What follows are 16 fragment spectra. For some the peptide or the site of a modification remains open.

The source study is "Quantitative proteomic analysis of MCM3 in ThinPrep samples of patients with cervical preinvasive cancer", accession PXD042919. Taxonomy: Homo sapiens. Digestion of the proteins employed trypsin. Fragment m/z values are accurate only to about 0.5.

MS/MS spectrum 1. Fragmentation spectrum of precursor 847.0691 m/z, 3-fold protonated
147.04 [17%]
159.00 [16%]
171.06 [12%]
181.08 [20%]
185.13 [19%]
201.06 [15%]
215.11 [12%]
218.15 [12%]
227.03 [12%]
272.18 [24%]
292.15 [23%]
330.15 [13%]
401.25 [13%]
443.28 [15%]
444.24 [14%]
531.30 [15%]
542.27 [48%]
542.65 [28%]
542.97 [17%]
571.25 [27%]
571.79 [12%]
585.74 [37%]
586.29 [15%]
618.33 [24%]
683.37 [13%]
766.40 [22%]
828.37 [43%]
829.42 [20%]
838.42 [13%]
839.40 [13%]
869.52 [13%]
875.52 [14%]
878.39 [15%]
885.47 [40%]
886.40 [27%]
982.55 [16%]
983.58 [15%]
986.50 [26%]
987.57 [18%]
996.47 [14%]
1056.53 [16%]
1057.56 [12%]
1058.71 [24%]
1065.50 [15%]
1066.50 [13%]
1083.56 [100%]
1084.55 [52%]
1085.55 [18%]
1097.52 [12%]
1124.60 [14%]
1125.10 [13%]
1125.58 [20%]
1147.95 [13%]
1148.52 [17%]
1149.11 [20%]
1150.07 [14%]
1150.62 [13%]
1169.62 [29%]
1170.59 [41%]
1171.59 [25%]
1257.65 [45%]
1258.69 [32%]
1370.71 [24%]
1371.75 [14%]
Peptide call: YQKEE[Methyl]FC[Carbamidomethyl]GLLSSPTGPLSSC[Carbamidomethyl]HK - tentative; or YQKE[Methyl]EFC[Carbamidomethyl]GLLSSPTGPLSSC[Carbamidomethyl]HK - speculative; or YQK[Methyl]EEFC[Carbamidomethyl]GLLSSPTGPLSSC[Carbamidomethyl]HK - speculative
From protein: IgGFc-binding protein (FCGBP, Q9Y6R7)
Organism: Homo sapiens
Interpreted peaks for the first candidate:
1083.56: y10
1084.55: y10 isotope
542.27: y10++
1257.65: y12
828.37: y7
1170.59: y11
885.47: y8
585.74: y11++
1258.69: y12 isotope
1169.62: b9
886.40: y8 isotope
986.50: y9
1171.59: y11 isotope
618.33: y5
1370.71: y13
292.15: b2
829.42: y7 isotope
987.57: y9 isotope
147.04: y1
1056.53: b8
531.30: y4
443.28: y8++
1124.60: y20++
444.24: y3
1371.75: y13 isotope
839.40: b6
1057.56: b8 isotope

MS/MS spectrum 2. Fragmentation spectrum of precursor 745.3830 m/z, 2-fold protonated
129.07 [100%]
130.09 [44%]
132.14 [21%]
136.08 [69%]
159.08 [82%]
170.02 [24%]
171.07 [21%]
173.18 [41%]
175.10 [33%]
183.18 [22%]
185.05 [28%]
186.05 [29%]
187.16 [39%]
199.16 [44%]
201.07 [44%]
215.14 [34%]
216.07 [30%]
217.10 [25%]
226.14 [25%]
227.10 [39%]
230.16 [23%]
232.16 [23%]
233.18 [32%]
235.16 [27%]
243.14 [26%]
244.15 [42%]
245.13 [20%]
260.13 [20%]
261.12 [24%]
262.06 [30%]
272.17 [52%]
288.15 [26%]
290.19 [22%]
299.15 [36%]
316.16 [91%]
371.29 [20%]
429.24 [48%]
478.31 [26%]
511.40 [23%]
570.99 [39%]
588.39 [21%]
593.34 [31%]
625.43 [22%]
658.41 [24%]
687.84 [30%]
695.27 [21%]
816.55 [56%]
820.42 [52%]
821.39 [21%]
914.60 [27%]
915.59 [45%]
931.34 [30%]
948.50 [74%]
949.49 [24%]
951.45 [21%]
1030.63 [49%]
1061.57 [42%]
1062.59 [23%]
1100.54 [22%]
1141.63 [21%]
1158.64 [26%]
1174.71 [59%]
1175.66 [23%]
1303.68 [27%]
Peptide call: unknown

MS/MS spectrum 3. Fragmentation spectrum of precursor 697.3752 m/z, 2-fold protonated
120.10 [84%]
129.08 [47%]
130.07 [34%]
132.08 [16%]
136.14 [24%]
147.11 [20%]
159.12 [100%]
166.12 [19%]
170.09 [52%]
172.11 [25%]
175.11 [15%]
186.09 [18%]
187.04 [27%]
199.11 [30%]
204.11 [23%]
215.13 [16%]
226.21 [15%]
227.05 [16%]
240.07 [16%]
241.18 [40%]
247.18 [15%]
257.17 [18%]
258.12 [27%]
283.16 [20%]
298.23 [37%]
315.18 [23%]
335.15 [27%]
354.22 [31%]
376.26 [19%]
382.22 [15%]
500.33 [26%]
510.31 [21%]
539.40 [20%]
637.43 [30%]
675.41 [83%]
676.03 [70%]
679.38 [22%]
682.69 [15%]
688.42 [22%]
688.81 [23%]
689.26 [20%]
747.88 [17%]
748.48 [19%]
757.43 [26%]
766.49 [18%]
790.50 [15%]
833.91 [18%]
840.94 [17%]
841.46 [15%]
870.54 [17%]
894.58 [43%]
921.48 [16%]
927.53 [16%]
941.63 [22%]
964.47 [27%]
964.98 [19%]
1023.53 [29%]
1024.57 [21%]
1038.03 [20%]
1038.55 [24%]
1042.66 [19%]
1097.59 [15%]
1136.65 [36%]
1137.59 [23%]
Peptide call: TRLEQEIATYR[Methyl] - good
PTMs: methylation on R11
Backbone bonds with an ion: 8 of 10
Residues whose order the peaks leave open: T1-R2, Y10-R11
Interpreted peaks:
894.58: y7
241.18: b2-NH3
1136.65: y9
354.22: b3-NH3
637.43: y5
1023.53: y8
258.12: b2
500.33: b4
757.43: b6
172.11: y1-NH3
136.14: immonium Y
1137.59: y9 isotope
941.63: b8
688.42: precursor-H2O++
748.48: y6-H2O
1042.66: b9
766.49: y6
870.54: b7

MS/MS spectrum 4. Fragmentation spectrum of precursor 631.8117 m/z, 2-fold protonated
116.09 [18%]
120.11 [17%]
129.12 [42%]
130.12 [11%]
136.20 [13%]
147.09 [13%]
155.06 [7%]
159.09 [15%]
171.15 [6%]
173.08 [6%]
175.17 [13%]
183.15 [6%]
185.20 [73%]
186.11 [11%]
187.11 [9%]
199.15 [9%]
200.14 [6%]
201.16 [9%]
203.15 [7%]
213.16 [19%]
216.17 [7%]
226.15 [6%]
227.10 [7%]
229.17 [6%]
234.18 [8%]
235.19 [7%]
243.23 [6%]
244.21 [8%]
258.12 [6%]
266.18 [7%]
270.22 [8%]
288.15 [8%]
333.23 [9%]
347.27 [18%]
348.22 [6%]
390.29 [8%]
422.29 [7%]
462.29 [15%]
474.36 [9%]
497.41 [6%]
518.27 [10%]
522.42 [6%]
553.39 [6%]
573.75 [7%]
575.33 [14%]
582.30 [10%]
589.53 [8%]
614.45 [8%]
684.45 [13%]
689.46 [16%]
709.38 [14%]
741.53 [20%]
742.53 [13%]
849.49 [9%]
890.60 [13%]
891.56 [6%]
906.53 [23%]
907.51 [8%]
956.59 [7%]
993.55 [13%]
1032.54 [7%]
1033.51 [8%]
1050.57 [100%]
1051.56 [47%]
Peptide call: none found

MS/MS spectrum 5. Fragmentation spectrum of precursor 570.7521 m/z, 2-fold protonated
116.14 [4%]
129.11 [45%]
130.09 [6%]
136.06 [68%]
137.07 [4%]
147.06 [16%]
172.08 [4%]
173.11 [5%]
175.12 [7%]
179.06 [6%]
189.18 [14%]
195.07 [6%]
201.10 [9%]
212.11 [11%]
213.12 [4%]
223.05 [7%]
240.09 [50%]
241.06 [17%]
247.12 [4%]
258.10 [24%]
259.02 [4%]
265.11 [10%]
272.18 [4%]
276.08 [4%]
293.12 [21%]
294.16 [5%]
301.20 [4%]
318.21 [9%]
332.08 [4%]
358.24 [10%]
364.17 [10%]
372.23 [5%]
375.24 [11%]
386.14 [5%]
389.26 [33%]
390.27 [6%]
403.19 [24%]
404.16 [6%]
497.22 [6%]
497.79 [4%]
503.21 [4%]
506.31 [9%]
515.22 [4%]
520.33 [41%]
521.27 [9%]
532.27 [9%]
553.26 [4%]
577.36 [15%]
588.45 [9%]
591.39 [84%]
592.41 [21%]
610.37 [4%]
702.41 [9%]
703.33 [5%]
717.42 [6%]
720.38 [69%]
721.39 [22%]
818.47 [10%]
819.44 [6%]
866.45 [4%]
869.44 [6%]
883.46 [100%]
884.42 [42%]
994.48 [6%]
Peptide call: EQYEAMAER[Methyl] - tentative; or EQYEAMAE[Methyl]R - speculative
From protein: Keratin, type I cytoskeletal 13 (KRT13, P13646)
Position in protein: 279-287
Organism: Homo sapiens
Interpreted peaks for the first candidate:
883.46: y7
591.39: y5
720.38: y6
136.06: immonium Y
240.09: b2-H2O
884.42: y7 isotope
520.33: y4
389.26: y3
403.19: b3-H2O
258.10: b2
721.39: y6 isotope
592.41: y5 isotope
189.18: y1
702.41: y6-H2O
318.21: y2
532.27: b4-H2O
521.27: y4 isotope
506.31: y8++
390.27: y3 isotope
994.48: y8-NH3
372.23: y3-NH3
301.20: y2-NH3
503.21: y4-NH3
172.08: y1-NH3
866.45: y7-NH3

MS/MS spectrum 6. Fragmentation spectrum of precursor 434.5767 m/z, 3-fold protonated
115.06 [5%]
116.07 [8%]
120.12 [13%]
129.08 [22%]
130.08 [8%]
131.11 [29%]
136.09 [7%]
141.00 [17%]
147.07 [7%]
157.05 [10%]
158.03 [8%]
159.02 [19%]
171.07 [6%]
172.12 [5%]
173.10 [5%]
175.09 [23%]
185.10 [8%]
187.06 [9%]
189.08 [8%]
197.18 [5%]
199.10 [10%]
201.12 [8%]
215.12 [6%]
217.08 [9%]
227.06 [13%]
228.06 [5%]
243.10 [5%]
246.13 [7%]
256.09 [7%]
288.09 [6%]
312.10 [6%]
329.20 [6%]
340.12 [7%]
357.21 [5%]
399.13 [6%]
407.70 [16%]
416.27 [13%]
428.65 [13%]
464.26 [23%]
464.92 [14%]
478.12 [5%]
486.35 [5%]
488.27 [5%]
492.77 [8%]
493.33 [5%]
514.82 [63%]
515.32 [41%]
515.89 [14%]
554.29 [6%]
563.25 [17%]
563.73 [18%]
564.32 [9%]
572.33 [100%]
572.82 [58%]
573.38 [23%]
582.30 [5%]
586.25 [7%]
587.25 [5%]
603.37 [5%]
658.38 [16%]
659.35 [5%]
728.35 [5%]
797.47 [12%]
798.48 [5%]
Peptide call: GTDTLRE[Methyl]VQLR - fair; or GTDTLR[Methyl]EVQLR - speculative
From protein: Cathepsin G (CTSG, P08311)
Position in protein: 155-165
Organism: Homo sapiens
Interpreted peaks for the first candidate:
572.33: y9++
514.82: y8++
515.32: y4
131.11: a2
175.09: y1
464.26: y7++
159.02: b2
141.00: b2-H2O
658.38: y5
407.70: y6++
428.65: precursor-H2O+++
416.27: y3
797.47: y6-NH3
157.05: y1-H2O
256.09: b3-H2O
246.13: a3
357.21: b4-H2O
488.27: b5
798.48: y6-NH3 isotope
659.35: y5 isotope

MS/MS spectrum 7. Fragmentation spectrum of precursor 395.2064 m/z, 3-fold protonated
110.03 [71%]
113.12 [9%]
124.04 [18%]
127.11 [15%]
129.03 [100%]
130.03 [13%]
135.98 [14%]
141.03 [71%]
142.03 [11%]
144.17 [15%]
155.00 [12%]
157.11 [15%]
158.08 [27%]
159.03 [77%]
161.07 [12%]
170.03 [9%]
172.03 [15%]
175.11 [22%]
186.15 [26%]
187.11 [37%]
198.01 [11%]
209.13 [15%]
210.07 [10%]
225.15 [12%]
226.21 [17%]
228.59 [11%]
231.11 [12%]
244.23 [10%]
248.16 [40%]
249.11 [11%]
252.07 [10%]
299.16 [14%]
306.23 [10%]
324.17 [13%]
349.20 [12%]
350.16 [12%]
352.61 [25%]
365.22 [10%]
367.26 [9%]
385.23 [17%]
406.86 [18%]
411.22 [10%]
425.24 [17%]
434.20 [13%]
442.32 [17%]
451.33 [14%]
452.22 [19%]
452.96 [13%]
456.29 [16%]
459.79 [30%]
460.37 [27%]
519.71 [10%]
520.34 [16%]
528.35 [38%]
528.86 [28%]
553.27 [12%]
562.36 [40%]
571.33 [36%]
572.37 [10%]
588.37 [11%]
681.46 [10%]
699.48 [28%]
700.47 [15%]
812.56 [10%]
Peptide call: not identified

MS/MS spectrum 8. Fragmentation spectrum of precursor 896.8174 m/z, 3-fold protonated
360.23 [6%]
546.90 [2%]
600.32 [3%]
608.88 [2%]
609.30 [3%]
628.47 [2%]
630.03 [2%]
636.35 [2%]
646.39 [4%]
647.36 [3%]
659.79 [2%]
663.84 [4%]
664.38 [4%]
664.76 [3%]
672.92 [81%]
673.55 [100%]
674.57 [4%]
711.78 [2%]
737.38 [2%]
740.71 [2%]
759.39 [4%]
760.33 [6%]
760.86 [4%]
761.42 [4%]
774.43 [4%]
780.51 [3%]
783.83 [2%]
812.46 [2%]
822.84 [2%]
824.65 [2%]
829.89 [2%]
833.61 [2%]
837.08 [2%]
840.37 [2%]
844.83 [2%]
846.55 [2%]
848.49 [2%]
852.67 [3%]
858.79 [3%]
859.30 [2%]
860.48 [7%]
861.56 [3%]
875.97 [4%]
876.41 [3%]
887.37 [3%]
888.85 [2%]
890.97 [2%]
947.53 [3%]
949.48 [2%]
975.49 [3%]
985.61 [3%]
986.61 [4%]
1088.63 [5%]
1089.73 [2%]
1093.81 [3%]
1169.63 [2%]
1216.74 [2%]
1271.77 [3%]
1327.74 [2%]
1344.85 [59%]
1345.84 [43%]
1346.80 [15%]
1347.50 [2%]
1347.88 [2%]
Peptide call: no confident match

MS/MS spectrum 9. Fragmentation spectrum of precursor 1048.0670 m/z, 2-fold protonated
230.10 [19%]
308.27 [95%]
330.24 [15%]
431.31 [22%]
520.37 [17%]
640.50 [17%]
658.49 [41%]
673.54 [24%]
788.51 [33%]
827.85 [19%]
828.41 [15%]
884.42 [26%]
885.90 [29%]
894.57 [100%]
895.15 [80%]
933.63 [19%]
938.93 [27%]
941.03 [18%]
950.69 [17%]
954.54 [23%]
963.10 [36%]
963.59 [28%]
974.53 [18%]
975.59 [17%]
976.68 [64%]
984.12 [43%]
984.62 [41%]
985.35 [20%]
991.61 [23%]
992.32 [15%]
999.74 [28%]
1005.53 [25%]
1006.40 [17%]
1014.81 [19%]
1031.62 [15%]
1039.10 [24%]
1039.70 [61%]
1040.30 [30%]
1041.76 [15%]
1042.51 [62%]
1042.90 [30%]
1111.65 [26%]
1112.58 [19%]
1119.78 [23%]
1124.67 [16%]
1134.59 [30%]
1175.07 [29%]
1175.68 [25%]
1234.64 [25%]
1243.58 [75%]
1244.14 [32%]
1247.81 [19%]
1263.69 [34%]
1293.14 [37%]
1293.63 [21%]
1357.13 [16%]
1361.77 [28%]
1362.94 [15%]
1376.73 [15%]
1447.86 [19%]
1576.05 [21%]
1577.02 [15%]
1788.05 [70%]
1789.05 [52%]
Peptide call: LGHPDTLNQGEFKE[Methyl]LVRK - tentative; or LGHPDTLNQGEFKELVR[Methyl]K - speculative
From protein: Protein S100-A9 (S100A9, P06702)
Position in protein: 26-43
Organism: Homo sapiens
Interpreted peaks for the first candidate:
894.57: y15++
308.27: b3
1788.05: y15
976.68: b9
1789.05: y15 isotope
658.49: y5
963.10: y16++
788.51: y13++
1134.59: a11
1361.77: y11
1005.53: a10
1039.10: precursor-H2O++
1119.78: y9
991.61: y17++
1576.05: y13
1247.81: y10
933.63: y7
520.37: b5
640.50: y5-H2O
1577.02: y13 isotope
1362.94: y11 isotope

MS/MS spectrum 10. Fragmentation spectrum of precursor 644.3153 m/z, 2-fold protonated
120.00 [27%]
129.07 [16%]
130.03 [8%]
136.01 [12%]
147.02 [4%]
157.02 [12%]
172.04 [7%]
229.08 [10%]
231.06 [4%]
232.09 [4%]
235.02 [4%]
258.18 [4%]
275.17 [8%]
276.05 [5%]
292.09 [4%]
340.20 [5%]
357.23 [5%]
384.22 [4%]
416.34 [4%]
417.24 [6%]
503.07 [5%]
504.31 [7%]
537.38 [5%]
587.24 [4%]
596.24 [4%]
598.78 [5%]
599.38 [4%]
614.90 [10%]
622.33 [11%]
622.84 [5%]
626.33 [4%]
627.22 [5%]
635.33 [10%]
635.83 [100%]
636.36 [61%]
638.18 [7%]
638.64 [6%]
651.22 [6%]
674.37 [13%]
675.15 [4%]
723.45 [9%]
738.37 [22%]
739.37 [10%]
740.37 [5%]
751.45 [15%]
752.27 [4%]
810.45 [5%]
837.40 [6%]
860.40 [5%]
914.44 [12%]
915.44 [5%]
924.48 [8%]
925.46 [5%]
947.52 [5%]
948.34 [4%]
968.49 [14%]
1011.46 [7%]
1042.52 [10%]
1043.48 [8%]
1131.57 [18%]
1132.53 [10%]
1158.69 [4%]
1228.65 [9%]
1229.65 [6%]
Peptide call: RYGTC[Carbamidomethyl]IYQGR[Methyl] - good
PTMs: carbamidomethylation on C5 and methylation on R10
Backbone bonds with an ion: 7 of 9
Residues whose order the peaks leave open: G3-T4, G9-R10
Interpreted peaks:
1131.57: y9
129.07: a1
751.45: b6
968.49: y8
914.44: b7
136.01: immonium Y
1042.52: b8
635.33: precursor-H2O++
229.08: y2-NH3
1132.53: y9 isotope
1043.48: b8 isotope
638.18: b5
357.23: y3-NH3
537.38: y4
915.44: b7 isotope
810.45: y6
752.27: b6 isotope

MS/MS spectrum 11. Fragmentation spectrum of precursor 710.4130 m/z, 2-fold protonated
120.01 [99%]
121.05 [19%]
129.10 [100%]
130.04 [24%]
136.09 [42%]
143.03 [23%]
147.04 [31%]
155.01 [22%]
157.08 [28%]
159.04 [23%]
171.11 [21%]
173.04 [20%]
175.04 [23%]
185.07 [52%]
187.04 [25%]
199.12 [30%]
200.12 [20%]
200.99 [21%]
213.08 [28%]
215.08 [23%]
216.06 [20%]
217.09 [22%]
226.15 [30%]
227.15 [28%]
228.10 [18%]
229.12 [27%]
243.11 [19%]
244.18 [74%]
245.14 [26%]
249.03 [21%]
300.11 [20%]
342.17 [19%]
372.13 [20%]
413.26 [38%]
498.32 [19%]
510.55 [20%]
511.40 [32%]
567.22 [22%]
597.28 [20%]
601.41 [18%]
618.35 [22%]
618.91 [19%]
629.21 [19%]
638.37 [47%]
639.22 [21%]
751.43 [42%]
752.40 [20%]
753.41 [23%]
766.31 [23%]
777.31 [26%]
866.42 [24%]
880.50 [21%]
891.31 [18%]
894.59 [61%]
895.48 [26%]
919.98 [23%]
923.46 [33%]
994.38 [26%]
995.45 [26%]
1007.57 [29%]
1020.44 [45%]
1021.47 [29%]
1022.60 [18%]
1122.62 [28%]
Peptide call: LALDIE[Methyl]IATYRK - good
PTMs: methylation on E6
Backbone bonds with an ion: 8 of 11
Residues whose order the peaks leave open: L1-A2, T9-R11
Interpreted peaks:
129.10: y1-H2O
894.59: y7
185.07: b2
638.37: y5
751.43: y6
136.09: immonium Y
413.26: b4
147.04: y1
1007.57: y8
157.08: a2
1122.62: y9
895.48: y7 isotope
618.35: y10++
567.22: y4
639.22: y5 isotope
752.40: y6 isotope
498.32: a5

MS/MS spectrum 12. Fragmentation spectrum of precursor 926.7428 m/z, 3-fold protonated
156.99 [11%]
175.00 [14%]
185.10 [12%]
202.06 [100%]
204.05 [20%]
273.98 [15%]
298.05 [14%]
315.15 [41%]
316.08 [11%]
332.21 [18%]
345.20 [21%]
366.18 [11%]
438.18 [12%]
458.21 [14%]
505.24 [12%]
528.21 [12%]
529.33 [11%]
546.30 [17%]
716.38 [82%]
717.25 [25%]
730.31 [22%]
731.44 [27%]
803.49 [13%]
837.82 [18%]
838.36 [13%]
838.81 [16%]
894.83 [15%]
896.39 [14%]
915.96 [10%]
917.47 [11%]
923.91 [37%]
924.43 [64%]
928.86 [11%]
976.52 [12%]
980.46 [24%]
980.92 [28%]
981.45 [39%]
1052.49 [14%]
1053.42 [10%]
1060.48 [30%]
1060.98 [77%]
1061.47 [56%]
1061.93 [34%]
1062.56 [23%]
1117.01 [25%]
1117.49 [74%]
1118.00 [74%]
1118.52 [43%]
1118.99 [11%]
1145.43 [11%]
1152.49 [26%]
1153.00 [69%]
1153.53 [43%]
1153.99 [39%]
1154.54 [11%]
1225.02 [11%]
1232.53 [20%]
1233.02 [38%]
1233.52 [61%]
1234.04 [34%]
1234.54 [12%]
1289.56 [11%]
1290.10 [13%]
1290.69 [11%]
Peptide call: SNLC[Carbamidomethyl]ALC[Carbamidomethyl]IGDEQGE[Methyl]NKC[Carbamidomethyl]VPNSNER - speculative; or SNLC[Carbamidomethyl]ALC[Carbamidomethyl]IGDE[Methyl]QGENKC[Carbamidomethyl]VPNSNER - speculative; or SNLC[Carbamidomethyl]ALC[Carbamidomethyl]IGDEQGENK[Methyl]C[Carbamidomethyl]VPNSNER - speculative
Interpreted peaks for the first candidate:
202.06: b2
716.38: y6
1117.49: y19++
1153.00: y20++
1233.52: b11
315.15: b3
1233.02: y21++
923.91: y16++
1060.48: y18++
980.92: y17++
717.25: y6 isotope
837.82: y14++
546.30: b5
298.05: b3-NH3
175.00: y1
458.21: b4-NH3
505.24: y4
185.10: b2-NH3
528.21: b5-H2O
1289.56: y22++

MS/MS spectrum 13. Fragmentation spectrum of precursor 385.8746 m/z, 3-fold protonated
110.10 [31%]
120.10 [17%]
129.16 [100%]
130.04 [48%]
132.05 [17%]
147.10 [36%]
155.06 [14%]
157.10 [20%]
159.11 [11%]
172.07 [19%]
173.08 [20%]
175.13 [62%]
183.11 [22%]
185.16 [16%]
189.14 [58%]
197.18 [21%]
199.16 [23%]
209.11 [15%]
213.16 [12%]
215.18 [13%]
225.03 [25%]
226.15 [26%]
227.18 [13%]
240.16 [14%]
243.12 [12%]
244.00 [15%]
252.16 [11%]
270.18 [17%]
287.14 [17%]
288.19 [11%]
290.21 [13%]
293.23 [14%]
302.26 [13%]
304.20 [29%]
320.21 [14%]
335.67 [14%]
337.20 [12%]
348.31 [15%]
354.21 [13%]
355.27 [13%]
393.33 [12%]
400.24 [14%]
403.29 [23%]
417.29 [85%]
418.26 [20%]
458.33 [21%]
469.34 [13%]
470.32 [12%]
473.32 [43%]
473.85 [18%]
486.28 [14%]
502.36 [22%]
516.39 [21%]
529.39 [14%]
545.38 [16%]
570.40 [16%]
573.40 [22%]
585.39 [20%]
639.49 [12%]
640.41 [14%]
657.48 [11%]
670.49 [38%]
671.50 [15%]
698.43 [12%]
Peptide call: unassigned

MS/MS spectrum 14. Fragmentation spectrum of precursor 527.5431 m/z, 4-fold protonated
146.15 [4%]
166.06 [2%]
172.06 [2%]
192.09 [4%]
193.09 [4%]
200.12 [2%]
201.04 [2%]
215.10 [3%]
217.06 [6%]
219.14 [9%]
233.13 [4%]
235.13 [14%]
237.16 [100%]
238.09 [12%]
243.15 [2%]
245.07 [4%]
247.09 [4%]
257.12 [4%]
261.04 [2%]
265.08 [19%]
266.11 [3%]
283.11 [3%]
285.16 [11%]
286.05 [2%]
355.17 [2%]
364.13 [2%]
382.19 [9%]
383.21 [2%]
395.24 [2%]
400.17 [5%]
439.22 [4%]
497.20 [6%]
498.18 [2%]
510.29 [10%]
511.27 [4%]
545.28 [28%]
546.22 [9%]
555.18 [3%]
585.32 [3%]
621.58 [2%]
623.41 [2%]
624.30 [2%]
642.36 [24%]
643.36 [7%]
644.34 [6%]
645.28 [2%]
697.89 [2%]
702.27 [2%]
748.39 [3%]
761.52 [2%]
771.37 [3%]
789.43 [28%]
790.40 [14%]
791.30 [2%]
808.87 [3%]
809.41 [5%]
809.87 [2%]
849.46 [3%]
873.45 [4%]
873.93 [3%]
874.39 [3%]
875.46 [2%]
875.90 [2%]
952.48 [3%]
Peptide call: MLLDIKTRLEQE[Methyl]IATYR - tentative; or MLLDIKTRLE[Methyl]QEIATYR - speculative; or MLLDIKTR[Methyl]LEQEIATYR - speculative
Interpreted peaks for the first candidate:
237.16: b4++
510.29: y4
217.06: a2
439.22: y3
511.27: y4 isotope
245.07: b2
748.39: y6-H2O
623.41: y5
761.52: y12++

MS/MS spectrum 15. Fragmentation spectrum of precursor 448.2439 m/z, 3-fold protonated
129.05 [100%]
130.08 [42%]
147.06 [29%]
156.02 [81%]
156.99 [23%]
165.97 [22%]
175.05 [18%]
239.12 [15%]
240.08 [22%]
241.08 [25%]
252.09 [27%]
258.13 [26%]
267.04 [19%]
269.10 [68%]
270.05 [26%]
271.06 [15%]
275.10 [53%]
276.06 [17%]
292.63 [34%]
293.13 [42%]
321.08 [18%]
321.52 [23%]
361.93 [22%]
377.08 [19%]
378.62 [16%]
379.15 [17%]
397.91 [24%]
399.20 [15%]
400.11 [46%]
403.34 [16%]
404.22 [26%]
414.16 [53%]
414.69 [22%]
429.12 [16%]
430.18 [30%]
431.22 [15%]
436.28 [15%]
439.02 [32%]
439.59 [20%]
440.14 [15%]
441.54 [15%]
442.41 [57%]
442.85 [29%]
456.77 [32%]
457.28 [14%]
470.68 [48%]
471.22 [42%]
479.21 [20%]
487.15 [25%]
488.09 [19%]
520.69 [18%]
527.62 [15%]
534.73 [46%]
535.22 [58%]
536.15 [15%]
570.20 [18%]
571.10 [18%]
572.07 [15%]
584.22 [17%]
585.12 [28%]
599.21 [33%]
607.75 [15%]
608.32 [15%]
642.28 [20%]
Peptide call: QEQKAGPGSQRR with an M+1 precursor - fair
Interpreted peaks:
442.41: b9++
293.13: b5++
258.13: b2
241.08: b2-NH3
240.08: b2-H2O
414.69: y8++
642.28: b6
175.05: y1
379.15: y7++
584.22: b11++

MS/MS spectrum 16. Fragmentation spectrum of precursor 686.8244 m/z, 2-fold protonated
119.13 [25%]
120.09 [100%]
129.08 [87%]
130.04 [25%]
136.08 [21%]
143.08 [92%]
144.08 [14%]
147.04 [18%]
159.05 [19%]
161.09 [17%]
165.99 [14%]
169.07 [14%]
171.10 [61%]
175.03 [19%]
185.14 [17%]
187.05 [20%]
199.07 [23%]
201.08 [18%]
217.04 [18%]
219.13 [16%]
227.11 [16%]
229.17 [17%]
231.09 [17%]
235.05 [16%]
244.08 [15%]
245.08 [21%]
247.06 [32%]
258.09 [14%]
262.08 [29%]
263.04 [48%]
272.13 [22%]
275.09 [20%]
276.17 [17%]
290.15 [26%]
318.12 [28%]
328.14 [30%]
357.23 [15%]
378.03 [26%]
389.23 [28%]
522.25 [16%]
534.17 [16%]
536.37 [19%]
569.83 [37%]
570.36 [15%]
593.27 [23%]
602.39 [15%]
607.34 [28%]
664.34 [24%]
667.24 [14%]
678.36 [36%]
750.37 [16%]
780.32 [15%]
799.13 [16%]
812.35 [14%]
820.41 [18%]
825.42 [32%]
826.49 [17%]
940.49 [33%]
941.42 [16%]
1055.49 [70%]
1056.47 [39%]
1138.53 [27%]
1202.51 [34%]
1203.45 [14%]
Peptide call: unknown